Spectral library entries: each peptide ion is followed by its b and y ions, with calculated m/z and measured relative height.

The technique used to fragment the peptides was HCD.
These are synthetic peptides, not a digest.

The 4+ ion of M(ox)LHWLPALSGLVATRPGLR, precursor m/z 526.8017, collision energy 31
563.838 : 100 "y11++"
520.322 : 40 "y10++"
620.380 : 33 "y12++"
697.349 : 29 "b5"
865.439 : 24 "b7"
435.269 : 18 "y8++"
655.899 : 18 "y13++"
704.425 : 16 "y14++"
385.735 : 10 "y7++"
584.265 : 10 "b4"
491.811 : 9 "y9++"
469.953 : 7 "y14+++"
398.186 : 6 "b3"
433.223 : 6 "b7++"
397.705 : 5 "b6++"
175.119 : 4 "y1"
442.277 : 4 "y4"
978.523 : 3 "b8"
349.178 : 2 "b5++"
350.217 : 2 "y6++"
489.765 : 2 "b8++"
1122.576 : 1 "b10"

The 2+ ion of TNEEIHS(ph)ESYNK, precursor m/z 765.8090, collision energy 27
474.183 : 100 "b4"
261.156 : 93 "y2"
944.351 : 87 "y7"
216.098 : 74 "b2"
807.292 : 58 "y6"
587.267 : 57 "b5"
1057.435 : 55 "y8"
658.264 : 54 "y10++"
511.251 : 49 "y4"
345.140 : 48 "b3"
724.326 : 47 "b6"
147.113 : 39 "y1"
424.219 : 38 "y3"
640.294 : 35 "y5"
1186.478 : 32 "y9"
715.285 : 29 "y11++"
1384.505 : 25 "b11"
1020.367 : 23 "b8"
1270.462 : 21 "b10"

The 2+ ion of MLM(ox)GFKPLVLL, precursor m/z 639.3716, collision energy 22
1033.557 : 100 "b9"
245.186 : 66 "y2"
573.824 : 61 "b10++"
886.576 : 22 "y8"
596.257 : 20 "b5"
1146.641 : 17 "b10"
392.167 : 12 "b3"
245.132 : 11 "b2"
132.102 : 9 "y1"
934.489 : 8 "b8"
682.486 : 6 "y6"
829.555 : 4 "y7"
344.254 : 3 "y3"
554.391 : 3 "y5"
724.352 : 3 "b6"

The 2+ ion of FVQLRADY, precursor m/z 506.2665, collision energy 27
765.389 : 100 "y6"
637.330 : 24 "y5"
247.144 : 12 "b2"
864.457 : 12 "y7"
182.081 : 9 "y1"
830.452 : 9 "b7"
524.246 : 7 "y4"
375.203 : 3 "b3"
383.198 : 2 "y6++"
415.730 : 2 "b7++"
432.732 : 2 "y7++"
644.388 : 2 "b5"
715.425 : 1 "b6"

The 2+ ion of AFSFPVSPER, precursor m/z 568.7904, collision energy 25
684.367 : 100 "y6"
342.687 : 32 "y6++"
918.468 : 26 "y8"
219.113 : 22 "b2"
306.145 : 19 "b3"
416.222 : 12 "y7++"
831.436 : 8 "y7"
488.246 : 7 "y4"
587.315 : 5 "y5"
401.214 : 4 "y3"
453.213 : 3 "b4"
459.738 : 1 "y8++"
533.272 : 1 "y9++"

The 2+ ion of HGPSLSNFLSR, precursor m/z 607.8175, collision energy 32
195.088 : 100 "b2"
1020.547 : 99 "y9"
1077.569 : 90 "y10"
723.378 : 26 "y6"
923.495 : 15 "y8"
510.777 : 11 "y9++"
539.288 : 11 "y10++"
836.462 : 11 "y7"
175.119 : 7 "y1"
636.346 : 6 "y5"
262.151 : 4 "y2"
492.257 : 4 "b5"
375.235 : 3 "y3"
522.303 : 3 "y4"
693.331 : 3 "b7"
840.400 : 3 "b8"
953.484 : 2 "b9"
1040.516 : 2 "b10"
379.172 : 1 "b4"
579.289 : 1 "b6"

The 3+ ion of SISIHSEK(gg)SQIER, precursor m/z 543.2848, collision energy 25
714.365 : 100 "y11++"
614.307 : 13 "y9++"
201.123 : 10 "b2"
632.336 : 6 "y5"
670.849 : 5 "y10++"
417.246 : 4 "y3"
545.304 : 3 "y4"
1090.549 : 3 "y8"
175.119 : 2 "y1"
304.162 : 2 "y2"
437.741 : 2 "y6++"
498.759 : 2 "b8++"
606.304 : 2 "b10++"
770.908 : 2 "y12++"
874.474 : 2 "y6"
288.155 : 1 "b3"
545.778 : 1 "y8++"
754.373 : 1 "b7"

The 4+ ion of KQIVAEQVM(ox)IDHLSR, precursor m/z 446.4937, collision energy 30
444.224 : 100 "y7++"
469.313 : 86 "b4"
540.350 : 85 "b5"
627.321 : 81 "y5"
370.245 : 76 "b3"
512.294 : 73 "y4"
493.758 : 60 "y8++"
740.405 : 55 "y6"
262.151 : 36 "y2"
669.393 : 35 "b6"
375.235 : 29 "y3"
370.706 : 25 "y6++"
175.119 : 22 "y1"
707.361 : 22 "y12++"
887.440 : 20 "y7"
257.161 : 18 "b2"
314.164 : 17 "y5++"
256.651 : 15 "y4++"
797.452 : 14 "b7"
557.787 : 13 "y9++"
329.508 : 7 "y8+++"
622.309 : 6 "y10++"
657.827 : 5 "y11++"
335.200 : 4 "b6++"
552.291 : 4 "y14+++"

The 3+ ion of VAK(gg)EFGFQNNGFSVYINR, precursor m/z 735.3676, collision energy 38
751.410 : 100 "y6"
565.309 : 85 "y4"
664.378 : 39 "y5"
955.500 : 37 "y8"
402.246 : 31 "y3"
175.119 : 30 "y1"
898.478 : 26 "y7"
289.162 : 22 "y2"
413.251 : 21 "b3"
1069.542 : 15 "y9"
1183.585 : 13 "y10"
171.113 : 12 "b2"
689.362 : 6 "b5"
746.383 : 6 "b6"
542.293 : 5 "b4"
893.452 : 5 "b7"
1021.510 : 2 "b8"
1311.644 : 2 "y11"
896.426 : 1 "y15++"

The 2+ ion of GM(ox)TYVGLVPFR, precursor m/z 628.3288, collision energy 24
688.414 : 100 "y6"
419.240 : 68 "y3"
787.482 : 62 "y7"
1051.594 : 32 "y9"
518.309 : 25 "y4"
950.546 : 23 "y8"
306.112 : 21 "b3"
205.064 : 20 "b2"
568.244 : 15 "b5"
837.417 : 12 "b8"
631.393 : 8 "y5"
738.349 : 8 "b7"
469.175 : 7 "b4"
175.119 : 3 "y1"